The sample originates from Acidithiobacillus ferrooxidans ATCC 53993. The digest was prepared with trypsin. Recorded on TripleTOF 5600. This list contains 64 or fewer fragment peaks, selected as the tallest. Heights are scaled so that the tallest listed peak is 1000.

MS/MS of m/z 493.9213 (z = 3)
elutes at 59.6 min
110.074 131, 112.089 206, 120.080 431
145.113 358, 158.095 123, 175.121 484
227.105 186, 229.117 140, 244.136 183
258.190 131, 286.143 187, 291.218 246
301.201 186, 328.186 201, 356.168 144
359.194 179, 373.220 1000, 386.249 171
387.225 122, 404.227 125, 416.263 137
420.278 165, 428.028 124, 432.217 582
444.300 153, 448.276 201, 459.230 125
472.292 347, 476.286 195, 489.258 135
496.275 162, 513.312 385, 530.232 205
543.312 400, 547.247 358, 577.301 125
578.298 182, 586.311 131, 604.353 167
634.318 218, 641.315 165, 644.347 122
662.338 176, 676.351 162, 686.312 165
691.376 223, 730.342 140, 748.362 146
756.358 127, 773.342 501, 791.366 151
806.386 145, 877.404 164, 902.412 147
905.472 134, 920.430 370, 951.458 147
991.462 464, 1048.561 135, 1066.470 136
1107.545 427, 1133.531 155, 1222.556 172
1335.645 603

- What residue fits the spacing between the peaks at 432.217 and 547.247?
  The difference is 115.030, which corresponds to aspartate (D), residue mass 115.027.

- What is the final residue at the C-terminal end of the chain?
  R, that is, arginine.

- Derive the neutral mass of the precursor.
  The calculation (m/z − 1.00728) × 3 returns 1478.742 Da.

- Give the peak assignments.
  y1 +R 175.121; y3 +QE 432.217; y4 +D 547.247; y9 1107.545; b1 +[iTRAQ4plex]-L 258.190; b2 +D 373.220; b3 +V 472.292; b8 1048.561; y1-NH3 158.095; y5-NH3 686.312; y6-NH3 773.342; y7-NH3 920.430; y8-NH3 991.462; a3 444.300; F immonium 120.080

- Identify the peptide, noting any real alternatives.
  1) [iTRAQ4plex]-LDVAFSRDQER (confident, 99%)

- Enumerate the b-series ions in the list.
  b1, b2, b3 and b8.

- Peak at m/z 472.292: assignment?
  m/z 472.292, ion b3, the first 3 residues (LDV), charge 1+.

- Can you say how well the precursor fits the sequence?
  The theoretical value, m/z 493.9273, yields a relative error of -12.1 ppm.